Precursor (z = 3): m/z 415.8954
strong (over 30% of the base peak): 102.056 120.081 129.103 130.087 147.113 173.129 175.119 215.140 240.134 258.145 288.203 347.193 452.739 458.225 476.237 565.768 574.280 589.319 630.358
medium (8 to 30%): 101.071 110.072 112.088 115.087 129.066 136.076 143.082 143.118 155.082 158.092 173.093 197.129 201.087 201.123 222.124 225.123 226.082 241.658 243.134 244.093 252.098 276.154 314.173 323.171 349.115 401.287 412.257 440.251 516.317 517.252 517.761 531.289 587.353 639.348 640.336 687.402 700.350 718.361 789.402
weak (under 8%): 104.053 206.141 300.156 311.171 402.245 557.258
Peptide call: QKTVAELEAEK, very strong
Precursor error: +2.5 ppm
Share of listed intensity explained: 40%
Bond coverage: 7 of 10
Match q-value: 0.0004
Taxon: Homo sapiens
Neutral mass: 1244.664 Da
Stretches of unproven order: Q1-V4
Ion assignments: a1+ 101.071, immonium E 102.056, b2-H2O++ 120.081, y1-H2O+ 129.103, y1-NH3+ 130.087, y1+ 147.113, b2-NH3+ 240.134, y2-H2O+ 258.145, y2+ 276.154, internal VAE 300.156, internal AEL 314.173, y3+ 347.193, b4-NH3+ 440.251, y4-H2O+ 458.225, y4+ 476.237, y5+ 589.319, b6-H2O+ 639.348, b6-NH3+ 640.336, y6-H2O+ 700.350, y6+ 718.361, y7+ 789.402

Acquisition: Species listed for the study: Homo sapiens and Mus musculus. Digestion protease: trypsin. Instrument = Q Exactive.